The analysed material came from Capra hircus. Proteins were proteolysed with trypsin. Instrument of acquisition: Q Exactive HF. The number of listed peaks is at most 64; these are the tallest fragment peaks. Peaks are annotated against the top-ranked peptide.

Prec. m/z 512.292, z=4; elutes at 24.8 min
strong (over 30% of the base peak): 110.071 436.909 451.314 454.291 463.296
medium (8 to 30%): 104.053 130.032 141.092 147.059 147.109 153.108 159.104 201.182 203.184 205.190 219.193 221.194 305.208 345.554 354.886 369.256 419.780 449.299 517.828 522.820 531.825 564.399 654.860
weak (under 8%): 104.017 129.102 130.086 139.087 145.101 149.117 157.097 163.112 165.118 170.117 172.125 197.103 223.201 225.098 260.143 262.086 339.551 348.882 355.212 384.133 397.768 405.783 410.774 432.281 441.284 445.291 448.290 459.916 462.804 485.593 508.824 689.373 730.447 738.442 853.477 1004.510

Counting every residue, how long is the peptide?
9 amino acid residues.

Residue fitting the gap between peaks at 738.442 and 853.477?
For a gap of 115.035, the match is aspartate (D), with residue mass 115.027.

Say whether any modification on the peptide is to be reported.
Yes. To report: an iTRAQ 8-plex tag on the N-terminus, an iTRAQ 8-plex tag on K1, propionamide on C7 and an iTRAQ 8-plex tag on K9.

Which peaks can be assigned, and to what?
y1 = 451.314 | y2 = 564.399 | y3 = 738.442 | y4 = 853.477 | b1^2 = 369.256 | b2^2 = 419.780 | b3^2 = 463.296 | b4^2 = 531.825 | b4^3 = 354.886 | b6^2 = 654.860 | b6^3 = 436.909 | b2-H2O^2 = 410.774 | b3-H2O^2 = 454.291 | b4-H2O^2 = 522.820 | int SH-CO = 197.103 | int SH = 225.098 | int HMD = 384.133 | imm M = 104.053 | imm H = 110.071 | tag ion = 305.208

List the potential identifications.
(itraq8)-K(itraq8)TSHMDC(pam)IK(itraq8) - 0.90

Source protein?
Serotransferrin (TF, Q29443, Bos taurus), residues 60 to 68; the same sequence is also encoded elsewhere (other genes: 2).

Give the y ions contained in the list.
y1, y2, y3 and y4.

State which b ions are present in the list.
b1, b2, b3, b4 and b6.

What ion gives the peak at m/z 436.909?
m/z 436.909 is identified as b6^3, representing the first 6 residues (KTSHMD), charge 3+.